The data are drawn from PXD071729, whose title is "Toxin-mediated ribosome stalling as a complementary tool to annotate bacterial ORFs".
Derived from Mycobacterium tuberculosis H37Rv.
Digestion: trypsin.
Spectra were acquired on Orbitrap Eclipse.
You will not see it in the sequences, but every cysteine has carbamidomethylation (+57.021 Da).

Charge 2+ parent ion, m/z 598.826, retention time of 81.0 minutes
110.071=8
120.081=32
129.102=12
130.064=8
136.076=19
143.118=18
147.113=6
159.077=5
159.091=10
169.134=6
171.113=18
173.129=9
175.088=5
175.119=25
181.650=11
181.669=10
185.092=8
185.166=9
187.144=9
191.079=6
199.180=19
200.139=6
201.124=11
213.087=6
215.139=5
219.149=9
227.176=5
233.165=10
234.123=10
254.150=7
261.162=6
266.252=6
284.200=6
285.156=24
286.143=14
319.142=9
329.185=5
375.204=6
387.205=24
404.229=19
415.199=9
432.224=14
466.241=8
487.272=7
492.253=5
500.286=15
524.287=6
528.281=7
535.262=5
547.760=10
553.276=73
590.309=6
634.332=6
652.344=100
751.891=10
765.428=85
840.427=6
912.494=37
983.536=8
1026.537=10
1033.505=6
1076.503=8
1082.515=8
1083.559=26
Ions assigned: 466.241 [y3]; 553.276 [y4]; 652.344 [y5]; 765.428 [y6]; 912.494 [y7]; 1026.537 [y8]; 1083.559 [y9]; 171.113 [b2]; 285.156 [b3]; 432.224 [b4]; 535.262 [y4-H2O]; 634.332 [y5-H2O]; 415.199 [b4-NH3]; 528.281 [b5-NH3]; 143.118 [a2]; 404.229 [a4]; 590.309 [precursor-NH3 2+]; 233.165 [int. FL-CO]; 261.162 [int. FL]; 319.142 [int. GNF]; 375.204 [int. NFL]; 120.081 [imm F]; 136.076 [imm Y]
Interpretation: LGNFLVSYRQ, firm, 99%
Modified residues: none
Chemical formula: C55H85N15O15
Theoretical neutral mass: 1195.6350 Da
Cleavages seen: 7 of 9
Taxon: Mycobacterium tuberculosis